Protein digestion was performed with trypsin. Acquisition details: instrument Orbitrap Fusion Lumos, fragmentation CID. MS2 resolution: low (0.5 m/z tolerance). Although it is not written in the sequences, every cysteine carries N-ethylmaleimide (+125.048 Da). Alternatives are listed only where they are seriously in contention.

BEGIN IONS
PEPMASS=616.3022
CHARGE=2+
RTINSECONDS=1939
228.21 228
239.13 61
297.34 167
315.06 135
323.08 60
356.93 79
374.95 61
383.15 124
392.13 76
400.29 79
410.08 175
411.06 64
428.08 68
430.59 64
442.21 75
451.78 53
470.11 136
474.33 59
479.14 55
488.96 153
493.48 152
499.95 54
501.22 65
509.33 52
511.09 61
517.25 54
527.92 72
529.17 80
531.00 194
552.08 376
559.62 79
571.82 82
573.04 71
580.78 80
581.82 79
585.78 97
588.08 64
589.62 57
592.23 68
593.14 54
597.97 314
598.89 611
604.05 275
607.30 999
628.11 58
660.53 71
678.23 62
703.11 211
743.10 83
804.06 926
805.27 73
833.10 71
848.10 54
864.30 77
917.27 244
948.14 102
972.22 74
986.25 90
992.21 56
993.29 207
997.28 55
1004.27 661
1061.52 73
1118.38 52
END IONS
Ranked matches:
* INSITVDNCK [0.99]
Calculated monoisotopic mass: 1230.5914 Da; Backbone bonds with an ion: 8 of 9; From protein: Adenylyl cyclase-associated protein 1 (Cap1, P40124); Protein positions: 366-375; Observed mass: 1230.590 Da
Interpreted peaks:
- precursor-H2O(2+), 607.30
- y6, 804.06
- y8, 1004.27
- y4, 604.05
- y7, 917.27
- b2, 228.21
- y5, 703.11
- b4-H2O, 410.08
- y3, 488.96
- b3, 315.06
- y8-H2O, 986.25
- b7, 743.10
- b5, 529.17
- y9(2+), 559.62
- y2-H2O, 356.93
- b4, 428.08
- b5-H2O, 511.09
- y2, 374.95
- b6, 628.11
- y9, 1118.38